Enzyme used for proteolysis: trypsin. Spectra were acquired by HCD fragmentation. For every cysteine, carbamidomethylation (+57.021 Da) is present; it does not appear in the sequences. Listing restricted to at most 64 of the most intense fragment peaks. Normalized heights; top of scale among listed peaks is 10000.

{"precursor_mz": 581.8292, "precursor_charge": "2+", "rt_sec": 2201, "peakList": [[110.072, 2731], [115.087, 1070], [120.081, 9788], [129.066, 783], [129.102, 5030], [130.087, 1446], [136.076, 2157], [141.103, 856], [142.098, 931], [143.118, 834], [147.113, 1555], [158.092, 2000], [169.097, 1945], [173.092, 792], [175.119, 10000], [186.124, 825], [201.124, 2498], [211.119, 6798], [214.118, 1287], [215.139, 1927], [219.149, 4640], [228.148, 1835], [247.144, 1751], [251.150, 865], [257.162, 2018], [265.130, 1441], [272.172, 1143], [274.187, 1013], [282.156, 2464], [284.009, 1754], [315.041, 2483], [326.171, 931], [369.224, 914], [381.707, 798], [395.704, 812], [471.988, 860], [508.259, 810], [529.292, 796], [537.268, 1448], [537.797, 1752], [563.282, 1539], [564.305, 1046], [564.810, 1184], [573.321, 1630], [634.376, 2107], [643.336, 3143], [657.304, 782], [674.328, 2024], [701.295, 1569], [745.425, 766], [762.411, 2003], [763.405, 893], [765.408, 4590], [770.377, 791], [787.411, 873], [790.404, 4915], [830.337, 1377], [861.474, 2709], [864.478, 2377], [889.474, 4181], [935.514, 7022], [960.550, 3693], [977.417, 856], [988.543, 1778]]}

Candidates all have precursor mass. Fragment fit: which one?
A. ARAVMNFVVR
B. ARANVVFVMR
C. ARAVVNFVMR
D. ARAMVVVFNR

Choose A, ARAVMNFVVR.

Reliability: secure, 99%
Peak annotations:
175.119	y1
274.187	y2
765.408	y6
864.478	y7
935.514	y8
228.148	b2
529.292	b5
643.336	b6
790.404	b7
395.704	b7++
889.474	b8
988.543	b9
158.092	y1-NH3
257.162	y2-NH3
537.797	y9-NH3++
211.119	b2-NH3
282.156	b3-NH3
762.411	a7
861.474	a8
960.550	a9
573.321	prec-NH3++
219.149	FV-CO internal
247.144	FV internal
120.081	Imm-F